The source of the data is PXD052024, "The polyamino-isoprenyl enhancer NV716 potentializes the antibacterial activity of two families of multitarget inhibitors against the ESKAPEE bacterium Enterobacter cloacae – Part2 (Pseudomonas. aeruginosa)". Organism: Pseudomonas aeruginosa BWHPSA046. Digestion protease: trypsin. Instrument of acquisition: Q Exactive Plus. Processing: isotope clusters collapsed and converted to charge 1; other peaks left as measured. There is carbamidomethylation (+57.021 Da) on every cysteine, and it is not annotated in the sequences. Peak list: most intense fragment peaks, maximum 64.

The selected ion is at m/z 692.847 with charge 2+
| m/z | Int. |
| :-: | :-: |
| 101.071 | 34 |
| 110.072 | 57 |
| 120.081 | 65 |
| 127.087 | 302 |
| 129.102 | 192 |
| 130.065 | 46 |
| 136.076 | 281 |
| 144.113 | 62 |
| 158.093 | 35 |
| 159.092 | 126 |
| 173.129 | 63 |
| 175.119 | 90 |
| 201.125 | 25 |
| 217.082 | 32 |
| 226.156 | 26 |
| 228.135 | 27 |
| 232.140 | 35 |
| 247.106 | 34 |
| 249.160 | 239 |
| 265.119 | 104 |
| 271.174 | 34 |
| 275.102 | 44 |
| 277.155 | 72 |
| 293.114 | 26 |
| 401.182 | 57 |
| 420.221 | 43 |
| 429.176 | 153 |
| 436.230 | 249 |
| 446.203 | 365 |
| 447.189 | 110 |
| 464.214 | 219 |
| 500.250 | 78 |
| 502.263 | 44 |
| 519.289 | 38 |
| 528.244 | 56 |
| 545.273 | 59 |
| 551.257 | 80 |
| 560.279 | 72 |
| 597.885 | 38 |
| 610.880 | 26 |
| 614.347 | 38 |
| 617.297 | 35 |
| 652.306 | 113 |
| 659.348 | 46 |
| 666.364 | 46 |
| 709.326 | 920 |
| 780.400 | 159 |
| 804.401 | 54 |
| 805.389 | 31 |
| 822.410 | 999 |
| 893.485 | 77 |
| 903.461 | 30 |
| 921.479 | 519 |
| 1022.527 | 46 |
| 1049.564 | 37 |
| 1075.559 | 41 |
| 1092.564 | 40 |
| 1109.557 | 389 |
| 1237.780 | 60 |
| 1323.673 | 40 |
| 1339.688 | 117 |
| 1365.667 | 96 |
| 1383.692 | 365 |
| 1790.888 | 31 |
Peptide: EYK(carb)VLGTDGFGR
ID confidence: fairly high
Mods: carbamylation on K3; Chemical formula: C61H93N17O20; Monoisotopic mass: 1383.6783 Da; Bond coverage: 9 of 11; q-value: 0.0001; Protein's organism: Pseudomonas aeruginosa; Order taken from the database: E1-Y2, G9-F10
Marked peaks: 120.081 = immonium F | 136.076 = immonium Y | 158.093 = y1-NH3 | 175.119 = y1 | 217.082 = internal TD | 232.140 = y2 | 265.119 = a2 | 271.174 = internal K(carb)V | 275.102 = b2-H2O | 293.114 = b2 | 436.230 = y4 | 446.203 = b3-H2O | 447.189 = b3-NH3 | 464.214 = b3 | 545.273 = b4-H2O | 551.257 = y5 | 652.306 = y6 | 709.326 = y7 | 804.401 = y8-H2O | 805.389 = y8-NH3 | 822.410 = y8 | 903.461 = y9-H2O | 921.479 = y9 | 1075.559 = y10-NH3